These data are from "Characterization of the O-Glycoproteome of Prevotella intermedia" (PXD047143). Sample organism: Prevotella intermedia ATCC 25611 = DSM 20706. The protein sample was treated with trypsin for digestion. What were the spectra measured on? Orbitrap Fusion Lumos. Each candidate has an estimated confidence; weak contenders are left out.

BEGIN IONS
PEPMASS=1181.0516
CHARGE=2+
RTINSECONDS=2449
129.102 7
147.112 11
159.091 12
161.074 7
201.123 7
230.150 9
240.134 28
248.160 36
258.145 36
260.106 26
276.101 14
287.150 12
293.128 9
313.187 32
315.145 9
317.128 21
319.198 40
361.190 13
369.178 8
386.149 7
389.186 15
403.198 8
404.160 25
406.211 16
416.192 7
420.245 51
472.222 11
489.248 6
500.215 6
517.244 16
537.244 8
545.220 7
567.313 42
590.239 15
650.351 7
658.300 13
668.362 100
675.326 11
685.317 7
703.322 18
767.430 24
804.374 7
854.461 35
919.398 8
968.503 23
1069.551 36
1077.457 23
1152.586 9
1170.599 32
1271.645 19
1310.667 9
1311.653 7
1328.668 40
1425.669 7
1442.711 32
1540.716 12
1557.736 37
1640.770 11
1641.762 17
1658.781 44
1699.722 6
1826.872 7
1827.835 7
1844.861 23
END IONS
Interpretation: LSGMQWTDNGTTTNSVTFTATK 0.99
Molecular formula: C100H157N27O37S; Calculated mass: 2360.0954 Da; Explained intensity: 85%; Bonds covered: 20 of 21; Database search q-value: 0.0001; Protein: Uncharacterized protein (CTM58_12535, A0A2M8TRF0); Organism: Prevotella intermedia; Residues the ladder does not order: L1-S2
Labelled peaks:
129.102,y1-H2O
147.112,y1
159.091,imm W
201.123,b2
230.150,a3
240.134,b3-H2O
248.160,y2
258.145,b3
260.106,internal MQ
276.101,internal SGM
287.150,internal QW-CO
315.145,internal QW
317.128,internal GMQ
319.198,y3
361.190,a4
389.186,b4
404.160,internal SGMQ
416.192,internal QWT
420.245,y4
489.248,a5
500.215,b5-NH3
517.244,b5
567.313,y5
650.351,y6-H2O
668.362,y6
675.326,a6
685.317,b6-H2O
703.322,b6
767.430,y7
804.374,b7
854.461,y8
919.398,b8
968.503,y9
1069.551,y10
1152.586,y11-H2O
1170.599,y11
1271.645,y12
1310.667,y13-H2O
1311.653,y13-NH3
1328.668,y13
1442.711,y14
1540.716,y15-NH3
1557.736,y15
1640.770,y16-H2O
1641.762,y16-NH3
1658.781,y16
1827.835,y17-NH3
1844.861,y17